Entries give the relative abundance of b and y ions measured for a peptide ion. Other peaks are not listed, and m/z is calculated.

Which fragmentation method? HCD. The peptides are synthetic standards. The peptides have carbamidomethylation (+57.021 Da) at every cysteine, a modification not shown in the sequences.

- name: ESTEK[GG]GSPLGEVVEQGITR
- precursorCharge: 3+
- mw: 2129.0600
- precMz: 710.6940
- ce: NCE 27
|m/z (Th)|Relative [%]|Ion|
|-----|-----|-----|
|175.119|4|y1|
|217.082|4|b2|
|276.167|8|y2|
|389.251|4|y3|
|401.725|6|y7^2+|
|446.272|29|y4|
|451.259|4|y8^2+|
|550.765|2|b10^2+|
|574.331|36|y5|
|615.286|15|b11^2+|
|649.359|16|y12^2+|
|664.820|6|b12^2+|
|689.310|7|b5|
|703.373|79|y6|
|746.332|2|b6|
|802.442|100|y7|
|833.364|10|b7|
|842.455|9|y15^2+|
|901.510|29|y8|
|957.500|5|y17^2+|
|1001.016|3|y18^2+|
|1030.553|8|y9|
|1043.500|7|b9|
|1087.574|32|y10|
|1100.522|5|b10|
|1200.658|3|y11|
|1229.564|22|b11|
|1297.711|3|y12|
|1328.633|8|b12|
$$$$

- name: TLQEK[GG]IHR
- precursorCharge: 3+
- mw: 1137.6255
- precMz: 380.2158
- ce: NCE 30
|m/z (Th)|Relative [%]|Ion|
|-----|-----|-----|
|156.593|2|y2^2+|
|175.119|77|y1|
|213.135|1|y3^2+|
|215.139|25|b2|
|312.178|100|y2|
|334.204|11|y4^2+|
|343.198|2|b3|
|398.725|12|y5^2+|
|425.262|65|y3|
|462.754|19|y6^2+|
|519.296|22|y7^2+|
|667.400|35|y4|
|796.442|33|y5|
|924.501|5|y6|
$$$$

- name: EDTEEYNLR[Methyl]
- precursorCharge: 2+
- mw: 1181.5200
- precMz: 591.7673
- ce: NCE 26
|m/z (Th)|Relative [%]|Ion|
|-----|-----|-----|
|189.135|13|y1|
|245.077|20|b2|
|302.219|14|y2|
|346.124|8|b3|
|416.262|44|y3|
|419.209|3|y6^2+|
|469.733|12|y7^2+|
|475.167|4|b4|
|527.246|1|y8^2+|
|579.325|96|y4|
|604.210|3|b5|
|708.367|100|y5|
|837.410|40|y6|
|938.458|33|y7|
|1053.485|4|y8|
$$$$

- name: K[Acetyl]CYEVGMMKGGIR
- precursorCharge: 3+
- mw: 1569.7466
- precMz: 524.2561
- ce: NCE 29
|m/z (Th)|Relative [%]|Ion|
|-----|-----|-----|
|175.119|4|y1|
|265.674|4|y5^2+|
|331.143|16|b2|
|331.194|7|y6^2+|
|345.224|2|y3|
|396.715|4|y7^2+|
|402.246|27|y4|
|425.225|17|y8^2+|
|474.760|26|y9^2+|
|494.207|4|b3|
|530.341|18|y5|
|539.281|19|y10^2+|
|620.812|100|y11^2+|
|623.249|8|b4|
|661.381|15|y6|
|700.828|69|y12^2+|
|722.318|1|b5|
|779.339|7|b6|
|792.422|4|y7|
|849.443|20|y8|
|910.380|4|b7|
|948.512|11|y9|
|1077.554|4|y10|
$$$$

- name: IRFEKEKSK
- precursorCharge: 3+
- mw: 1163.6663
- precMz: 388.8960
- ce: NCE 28
|m/z (Th)|Relative [%]|Ion|
|-----|-----|-----|
|147.113|76|y1|
|234.145|45|y2|
|246.145|7|y4^2+|
|270.192|36|b2|
|362.240|24|y3|
|402.224|29|b6^2+|
|417.261|17|b3|
|466.272|100|b7^2+|
|491.282|50|y4|
|509.788|57|b8^2+|
|526.298|19|y8^2+|
|546.303|88|b4|
|619.377|19|y5|
|674.398|29|b5|
|803.441|19|b6|
$$$$

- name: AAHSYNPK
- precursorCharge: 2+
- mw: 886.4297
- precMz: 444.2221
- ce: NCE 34
|m/z (Th)|Relative [%]|Ion|
|-----|-----|-----|
|143.081|8|b2|
|147.113|38|y1|
|244.166|100|y2|
|280.140|27|b3|
|358.208|14|y3|
|367.172|10|b4|
|373.185|73|y6^2+|
|408.704|11|y7^2+|
|521.272|13|y4|
|530.236|4|b5|
|608.304|63|y5|
|644.279|13|b6|
|745.363|12|y6|
|816.400|1|y7|
$$$$

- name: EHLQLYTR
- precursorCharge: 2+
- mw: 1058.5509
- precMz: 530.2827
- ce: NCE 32
|m/z (Th)|Relative [%]|Ion|
|-----|-----|-----|
|175.119|9|y1|
|267.109|55|b2|
|276.167|7|y2|
|380.193|20|b3|
|439.230|21|y3|
|465.761|29|y7^2+|
|508.251|3|b4|
|552.314|32|y4|
|621.336|2|b5|
|680.373|72|y5|
|793.457|100|y6|
|930.516|1|y7|
$$$$

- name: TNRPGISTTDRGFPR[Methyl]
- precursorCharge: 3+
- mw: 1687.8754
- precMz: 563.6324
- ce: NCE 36
|m/z (Th)|Relative [%]|Ion|
|-----|-----|-----|
|189.135|20|y1|
|216.098|8|b2|
|286.187|7|y2|
|323.693|38|y5^2+|
|372.199|18|b3|
|381.206|3|y6^2+|
|433.256|2|y3|
|482.254|1|y8^2+|
|490.277|18|y4|
|525.770|9|y9^2+|
|526.273|9|b5|
|582.312|5|y10^2+|
|600.310|5|b11^2+|
|610.823|11|y11^2+|
|628.821|3|b12^2+|
|639.357|9|b6|
|659.349|100|y12^2+|
|702.355|8|b13^2+|
|726.389|6|b7|
|827.437|2|b8|
|1043.512|13|b10|
$$$$

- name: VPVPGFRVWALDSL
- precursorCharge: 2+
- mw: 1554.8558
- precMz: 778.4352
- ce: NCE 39
|m/z (Th)|Relative [%]|Ion|
|-----|-----|-----|
|132.102|8|y1|
|197.128|100|b2|
|219.134|14|y2|
|296.197|7|b3|
|334.161|1|y3|
|450.271|3|b5|
|753.441|1|b7|
|1106.599|1|y9|
|1109.625|2|b10|
|1163.621|5|y10|
|1260.674|62|y11|
|1337.736|3|b12|
|1359.742|7|y12|
|1456.795|3|y13|
$$$$

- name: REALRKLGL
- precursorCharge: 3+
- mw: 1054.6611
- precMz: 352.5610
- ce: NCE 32
|m/z (Th)|Relative [%]|Ion|
|-----|-----|-----|
|132.102|49|y1|
|189.123|23|y2|
|286.151|21|b2|
|313.690|39|b5^2+|
|357.188|32|b3|
|377.738|100|b6^2+|
|385.766|5|y7^2+|
|430.302|3|y4|
|434.280|15|b7^2+|
|450.287|2|y8^2+|
|462.791|40|b8^2+|
|470.272|23|b4|
|586.404|6|y5|
|626.373|10|b5|
|699.488|3|y6|
|770.525|3|y7|
|899.567|3|y8|
$$$$

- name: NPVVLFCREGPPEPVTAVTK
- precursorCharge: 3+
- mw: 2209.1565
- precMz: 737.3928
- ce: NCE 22
|m/z (Th)|Relative [%]|Ion|
|-----|-----|-----|
|147.113|3|y1|
|212.103|15|b2|
|248.160|3|y2|
|311.171|40|b3|
|358.221|1|y7^2+|
|410.240|35|b4|
|493.766|3|b8^2+|
|519.795|29|y10^2+|
|523.324|19|b5|
|548.306|5|y11^2+|
|558.287|4|b9^2+|
|586.798|12|b10^2+|
|635.324|5|b11^2+|
|670.392|5|b6|
|690.878|8|y13^2+|
|715.435|9|y7|
|748.372|5|b13^2+|
|770.893|33|y14^2+|
|844.427|76|y15^2+|
|900.969|100|y16^2+|
|932.475|1|b17^2+|
|941.530|15|y9|
|950.503|77|y17^2+|
|1000.038|17|y18^2+|
|1032.533|1|b19^2+|
|1038.583|5|y10|
|1095.604|3|y11|
|1115.567|1|b9|
|1172.588|12|b10|
$$$$

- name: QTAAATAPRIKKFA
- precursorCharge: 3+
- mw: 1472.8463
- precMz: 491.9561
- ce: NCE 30
|m/z (Th)|Relative [%]|Ion|
|-----|-----|-----|
|237.123|21|y2|
|301.151|16|b3|
|365.218|13|y3|
|430.279|8|y7^2+|
|465.798|15|y8^2+|
|491.277|5|b10^2+|
|516.322|46|y9^2+|
|551.840|72|y10^2+|
|587.359|100|y11^2+|
|859.551|23|y7|
|930.588|11|y8|
|1031.636|11|y9|
|1102.673|8|y10|
$$$$